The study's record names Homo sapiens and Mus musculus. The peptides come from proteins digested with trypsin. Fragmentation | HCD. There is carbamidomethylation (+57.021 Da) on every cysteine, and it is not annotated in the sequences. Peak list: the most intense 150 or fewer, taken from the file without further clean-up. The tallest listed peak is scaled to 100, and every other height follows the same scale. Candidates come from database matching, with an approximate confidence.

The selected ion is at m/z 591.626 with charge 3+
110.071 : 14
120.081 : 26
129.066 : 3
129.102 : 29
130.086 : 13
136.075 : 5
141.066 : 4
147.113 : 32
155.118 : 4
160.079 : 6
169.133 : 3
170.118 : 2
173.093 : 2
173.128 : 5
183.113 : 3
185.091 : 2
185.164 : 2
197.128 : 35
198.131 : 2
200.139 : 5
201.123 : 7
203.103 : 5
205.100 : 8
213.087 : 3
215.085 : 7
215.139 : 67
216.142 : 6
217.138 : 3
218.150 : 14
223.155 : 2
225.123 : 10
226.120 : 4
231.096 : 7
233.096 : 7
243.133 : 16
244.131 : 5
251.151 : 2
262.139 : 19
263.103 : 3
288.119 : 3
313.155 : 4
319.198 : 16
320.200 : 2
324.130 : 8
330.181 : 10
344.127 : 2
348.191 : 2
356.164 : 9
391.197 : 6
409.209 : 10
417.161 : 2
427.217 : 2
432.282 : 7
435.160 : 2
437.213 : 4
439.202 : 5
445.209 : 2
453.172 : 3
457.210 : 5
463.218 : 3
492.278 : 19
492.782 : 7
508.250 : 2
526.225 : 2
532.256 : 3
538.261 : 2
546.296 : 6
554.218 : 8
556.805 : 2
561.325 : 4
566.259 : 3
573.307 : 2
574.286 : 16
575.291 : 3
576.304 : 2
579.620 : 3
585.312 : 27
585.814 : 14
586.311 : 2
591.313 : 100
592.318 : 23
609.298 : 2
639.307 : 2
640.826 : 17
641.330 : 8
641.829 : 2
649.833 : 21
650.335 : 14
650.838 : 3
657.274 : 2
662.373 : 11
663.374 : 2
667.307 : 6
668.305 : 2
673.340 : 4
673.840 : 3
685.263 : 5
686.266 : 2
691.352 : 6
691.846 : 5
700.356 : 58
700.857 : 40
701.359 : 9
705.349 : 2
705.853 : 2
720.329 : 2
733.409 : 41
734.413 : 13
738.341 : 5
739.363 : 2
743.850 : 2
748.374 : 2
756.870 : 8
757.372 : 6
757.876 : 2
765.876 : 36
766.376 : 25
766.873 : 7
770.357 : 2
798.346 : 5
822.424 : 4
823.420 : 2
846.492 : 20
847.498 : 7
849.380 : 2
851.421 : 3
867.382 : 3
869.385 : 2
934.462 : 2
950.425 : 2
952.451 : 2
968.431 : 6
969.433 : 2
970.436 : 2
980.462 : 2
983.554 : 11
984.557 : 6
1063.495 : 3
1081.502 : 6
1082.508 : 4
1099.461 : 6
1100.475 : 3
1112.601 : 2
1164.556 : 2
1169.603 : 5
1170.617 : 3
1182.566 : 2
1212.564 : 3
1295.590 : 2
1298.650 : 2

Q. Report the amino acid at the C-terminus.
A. It is lysine (K).

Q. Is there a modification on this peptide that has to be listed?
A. No, none.

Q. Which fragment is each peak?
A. a2 (215.139) | y13(2+) (700.356) | y7 (733.409) | y13(2+) iso1 (700.857) | y14(2+) (765.876) | y1 (147.113) | y1-18 (129.102) | y11(2+) (585.312) | y14(2+) iso1 (766.376) | y12(2+) (649.833) | y8 (846.492) | y9(2+) (492.278) | y12-18(2+) (640.826) | y3 (319.198) | b2 (243.133) | imm. H (110.071) | y2 (218.150) | y12(2+) iso1 (650.335) | y11(2+) iso1 (585.814) | y7 iso1 (734.413) | y1-17 (130.086) | y9 (983.554) | y6 (662.373) | b2-18 (225.123) | b3-18 (356.164) | y13(2+) iso2 (701.359) | internal GEH (324.130) | y12-18(2+) iso1 (641.330) | internal MT-28 (205.100) | y14-18(2+) (756.870) | internal MT (233.096) | y8 iso1 (847.498) | y9(2+) iso1 (492.782) | internal TE (231.096) | y14(2+) iso2 (766.873) | internal MT-18 (215.085) | y4 (432.282) | y2-17 (201.123) | y14-18(2+) iso1 (757.372) | a2 iso1 (216.142) | y9 iso1 (984.557) | y13-18(2+) (691.352) | internal TE-28 (203.103) | y11 (1169.603) | b4-18 (457.210) | y2-18 (200.139) | y15(2+) (822.424) | internal GEHI (437.213) | y5 (561.325) | y11 iso1 (1170.617) | b11 (1212.564) | internal TEG (288.119) | internal EGEH (453.172) | y12(2+) iso2 (650.838) | internal TE-18 (213.087) | y3 iso1 (320.200) | y10 (1112.601) | y14-18(2+) iso2 (757.876) | internal HI (251.151) | y11(2+) iso2 (586.311) | y12 (1298.650) | y11-18(2+) (576.304) | internal TEGE (417.161) | y6 iso1 (663.374) | y12-18(2+) iso2 (641.829) | internal HI-28 (223.155) | y10(2+) (556.805) | internal AT (173.093)

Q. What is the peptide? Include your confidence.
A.
- ELMTEGEHIATEITAK | 0.99